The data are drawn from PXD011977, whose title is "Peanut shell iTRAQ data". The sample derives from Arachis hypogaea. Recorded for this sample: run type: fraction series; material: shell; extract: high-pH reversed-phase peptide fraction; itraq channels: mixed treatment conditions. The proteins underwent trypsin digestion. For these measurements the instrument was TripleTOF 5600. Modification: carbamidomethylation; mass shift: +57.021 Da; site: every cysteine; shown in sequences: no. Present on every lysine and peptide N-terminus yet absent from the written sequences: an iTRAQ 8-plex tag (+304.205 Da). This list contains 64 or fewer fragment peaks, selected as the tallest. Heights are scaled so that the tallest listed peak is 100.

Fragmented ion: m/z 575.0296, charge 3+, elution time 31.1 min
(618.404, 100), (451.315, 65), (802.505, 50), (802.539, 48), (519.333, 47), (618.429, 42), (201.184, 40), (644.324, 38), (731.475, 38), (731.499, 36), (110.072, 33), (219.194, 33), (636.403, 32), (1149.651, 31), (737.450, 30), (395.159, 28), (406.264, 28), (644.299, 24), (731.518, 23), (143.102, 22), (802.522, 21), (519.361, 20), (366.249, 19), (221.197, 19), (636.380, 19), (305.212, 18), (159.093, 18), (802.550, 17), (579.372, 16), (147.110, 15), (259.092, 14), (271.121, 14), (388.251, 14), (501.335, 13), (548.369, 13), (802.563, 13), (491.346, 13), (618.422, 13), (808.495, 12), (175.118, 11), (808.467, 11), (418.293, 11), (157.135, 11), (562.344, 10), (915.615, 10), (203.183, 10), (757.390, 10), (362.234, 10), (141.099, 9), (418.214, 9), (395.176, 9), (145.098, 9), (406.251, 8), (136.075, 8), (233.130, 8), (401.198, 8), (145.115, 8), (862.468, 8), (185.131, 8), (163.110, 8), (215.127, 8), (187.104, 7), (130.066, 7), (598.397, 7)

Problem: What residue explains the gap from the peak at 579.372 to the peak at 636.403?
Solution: With a residue mass of 57.021, glycine (G) matches the gap of 57.031.

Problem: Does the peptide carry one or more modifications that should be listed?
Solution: No, none to report.

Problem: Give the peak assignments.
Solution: 451.315 = y1+ +K, 579.372 = y2+ +Q, 636.403 = y3+ +G, 737.450 = y4+ +T, 808.495 = y5+ +A, 406.264 = b1+ +T, 618.404 = b3+ +IV, 731.499 = b4+ +L, 802.539 = b5+ +A, 915.615 = b6+ +L, 562.344 = y2-NH3+, 501.335 = b2-H2O+, 491.346 = a2+, 305.212 = intact tag

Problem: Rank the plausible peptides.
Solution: TIVLALATGQK
Probability correct: 0.99

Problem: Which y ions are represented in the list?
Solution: y1, y2, y3, y4 and y5.

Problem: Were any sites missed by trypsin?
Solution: None present.